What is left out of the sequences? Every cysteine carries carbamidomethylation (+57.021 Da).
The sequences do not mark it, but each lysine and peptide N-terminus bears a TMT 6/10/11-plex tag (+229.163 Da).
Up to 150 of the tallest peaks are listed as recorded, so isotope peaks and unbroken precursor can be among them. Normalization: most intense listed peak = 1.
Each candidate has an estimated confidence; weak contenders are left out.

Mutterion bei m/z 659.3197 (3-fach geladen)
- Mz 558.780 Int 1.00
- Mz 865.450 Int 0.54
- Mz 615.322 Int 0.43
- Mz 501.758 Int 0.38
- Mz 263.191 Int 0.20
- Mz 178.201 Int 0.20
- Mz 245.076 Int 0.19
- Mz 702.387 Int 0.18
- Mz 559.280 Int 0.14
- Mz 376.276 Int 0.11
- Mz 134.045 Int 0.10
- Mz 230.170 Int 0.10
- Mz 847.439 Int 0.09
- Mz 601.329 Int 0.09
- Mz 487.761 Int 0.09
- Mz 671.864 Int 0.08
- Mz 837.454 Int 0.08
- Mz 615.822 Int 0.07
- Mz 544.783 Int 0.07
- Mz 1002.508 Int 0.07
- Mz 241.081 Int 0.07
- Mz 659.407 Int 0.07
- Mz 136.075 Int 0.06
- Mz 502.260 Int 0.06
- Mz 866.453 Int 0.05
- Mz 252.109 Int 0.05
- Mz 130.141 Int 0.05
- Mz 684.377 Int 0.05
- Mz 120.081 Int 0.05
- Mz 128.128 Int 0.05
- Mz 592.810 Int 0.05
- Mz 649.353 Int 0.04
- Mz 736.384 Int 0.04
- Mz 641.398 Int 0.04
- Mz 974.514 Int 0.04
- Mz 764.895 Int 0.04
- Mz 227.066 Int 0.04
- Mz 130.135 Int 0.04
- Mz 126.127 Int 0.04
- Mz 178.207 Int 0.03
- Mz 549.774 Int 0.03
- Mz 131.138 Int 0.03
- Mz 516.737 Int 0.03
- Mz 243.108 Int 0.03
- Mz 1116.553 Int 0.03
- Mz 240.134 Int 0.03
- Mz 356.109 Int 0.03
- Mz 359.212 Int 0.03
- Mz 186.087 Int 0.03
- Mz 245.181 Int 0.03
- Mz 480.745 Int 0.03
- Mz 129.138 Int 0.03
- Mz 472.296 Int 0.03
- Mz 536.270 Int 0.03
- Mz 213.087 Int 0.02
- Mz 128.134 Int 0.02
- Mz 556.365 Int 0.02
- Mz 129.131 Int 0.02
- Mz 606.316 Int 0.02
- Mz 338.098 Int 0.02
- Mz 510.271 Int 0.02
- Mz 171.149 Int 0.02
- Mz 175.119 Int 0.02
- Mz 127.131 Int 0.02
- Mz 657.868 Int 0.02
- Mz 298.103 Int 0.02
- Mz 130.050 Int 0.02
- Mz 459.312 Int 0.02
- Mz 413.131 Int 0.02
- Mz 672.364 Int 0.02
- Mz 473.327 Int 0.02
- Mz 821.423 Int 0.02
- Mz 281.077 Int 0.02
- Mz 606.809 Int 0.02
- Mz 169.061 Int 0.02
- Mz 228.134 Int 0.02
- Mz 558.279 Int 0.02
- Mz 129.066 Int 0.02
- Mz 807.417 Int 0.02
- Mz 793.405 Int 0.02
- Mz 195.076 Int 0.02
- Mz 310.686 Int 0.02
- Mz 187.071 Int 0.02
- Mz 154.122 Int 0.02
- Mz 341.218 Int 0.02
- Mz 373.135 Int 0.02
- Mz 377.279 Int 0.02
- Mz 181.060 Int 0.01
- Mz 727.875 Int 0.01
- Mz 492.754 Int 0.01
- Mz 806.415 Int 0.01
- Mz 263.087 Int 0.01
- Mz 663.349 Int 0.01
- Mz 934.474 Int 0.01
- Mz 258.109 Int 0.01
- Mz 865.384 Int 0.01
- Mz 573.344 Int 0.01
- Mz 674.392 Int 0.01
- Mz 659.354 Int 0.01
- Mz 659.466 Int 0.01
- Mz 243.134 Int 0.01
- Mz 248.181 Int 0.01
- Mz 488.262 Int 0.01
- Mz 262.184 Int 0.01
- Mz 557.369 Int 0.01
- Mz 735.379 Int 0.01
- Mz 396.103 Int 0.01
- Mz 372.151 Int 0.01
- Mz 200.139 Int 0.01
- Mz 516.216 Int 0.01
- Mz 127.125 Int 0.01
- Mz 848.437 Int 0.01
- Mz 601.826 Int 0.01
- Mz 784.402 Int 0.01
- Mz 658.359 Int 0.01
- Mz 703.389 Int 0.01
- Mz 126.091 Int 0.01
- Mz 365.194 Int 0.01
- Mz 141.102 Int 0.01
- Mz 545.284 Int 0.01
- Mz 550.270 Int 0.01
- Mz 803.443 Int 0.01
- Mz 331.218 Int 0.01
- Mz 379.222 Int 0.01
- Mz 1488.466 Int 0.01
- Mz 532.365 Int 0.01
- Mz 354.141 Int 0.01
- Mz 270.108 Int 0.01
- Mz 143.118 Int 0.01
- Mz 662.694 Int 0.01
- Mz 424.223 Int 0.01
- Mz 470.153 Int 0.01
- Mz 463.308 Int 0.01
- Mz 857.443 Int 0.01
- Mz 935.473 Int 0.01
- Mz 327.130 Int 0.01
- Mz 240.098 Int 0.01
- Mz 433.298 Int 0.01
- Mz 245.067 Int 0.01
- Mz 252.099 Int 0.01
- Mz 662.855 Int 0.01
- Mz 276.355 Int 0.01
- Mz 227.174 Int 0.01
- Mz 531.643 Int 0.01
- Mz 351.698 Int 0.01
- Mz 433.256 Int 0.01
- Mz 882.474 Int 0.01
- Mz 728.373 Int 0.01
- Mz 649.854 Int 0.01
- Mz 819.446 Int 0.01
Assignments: 558.78 [b7^2] | 865.45 [b5] | 615.32 [b8^2] | 501.76 [b6^2] | 245.08 [y2-18] | 702.39 [b4] | 559.28 [b7^2 iso1] | 134.05 [y1] | 230.17 [whole tag] | 847.44 [b5-18] | 671.86 [b9^2] | 837.45 [a5] | 615.82 [b8^2 iso1] | 1002.51 [b6] | 136.08 [Imm-Y] | 502.26 [b6^2 iso1] | 866.45 [b5 iso1] | 252.11 [int. HN] | 130.14 [reporter] | 684.38 [b4-18] | 128.13 [reporter] | 736.38 [b10^2] | 974.51 [a6] | 764.90 [b11^2] | 130.14 [reporter] | 126.13 [reporter] | 549.77 [b7-18^2] | 131.14 [reporter] | 243.11 [int. GGQ] | 1116.55 [b7] | 359.21 [b1] | 186.09 [int. GQ] | 129.14 [reporter] | 472.30 [b2] | 128.13 [reporter] | 129.13 [reporter] | 606.32 [b8-18^2] | 127.13 [reporter] | 672.36 [b9^2 iso1] | 606.81 [b8-17^2] | 169.06 [int. EG-18] | 228.13 [int. NL] | 793.41 [b12^2] | 187.07 [int. EG] | 341.22 [int. NLL] | 373.14 [y3-18] | 727.88 [b10-17^2] | 492.75 [b6-18^2] | 263.09 [y2] | 663.35 [b9-17^2] | 258.11 [int. QE] | 573.34 [a3] | 674.39 [a4] | 243.13 [int. IE] | 372.15 [int. EGGQ] | 200.14 [int. NL-28] | 516.22 [int. TYHN] | 127.13 [reporter] | 848.44 [b5-18 iso1] | 784.40 [b12-18^2] | 703.39 [b4 iso1] | 365.19 [int. HNL] | 331.22 [a1] | 857.44 [b13^2] | 240.10 [int. QE-18] | 662.86 [b9-18^2] | 227.17 [int. LL] | 728.37 [b10-17^2 iso1]
Best match: EIETYHNLLEGGQED (confidence 99%)
Elemental formula: C82[13C]4H131N20[15N]O32
Calculated monoisotopic mass: 1974.9374 Da
Precursor mass error: -0.0 ppm
Intensity explained: 69%
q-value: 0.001
Source protein: Keratin, type I cytoskeletal 9 (KRT9, P35527)

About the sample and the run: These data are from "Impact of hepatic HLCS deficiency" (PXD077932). The sample under study is from Mus musculus. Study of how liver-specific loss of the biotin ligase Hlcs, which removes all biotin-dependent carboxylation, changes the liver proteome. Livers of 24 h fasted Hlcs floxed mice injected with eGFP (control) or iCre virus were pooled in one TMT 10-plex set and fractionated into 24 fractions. Sample details: run type: fraction series; material: liver; genotype: Hlcs floxed; time: 24 h fasted; tmt mix: eGFP-injected control and iCre-injected Hlcs liver knockout; fraction: 22. Cleaved with trypsin. Mass spectrometer: Orbitrap Fusion Lumos. Fragmentation method: HCD.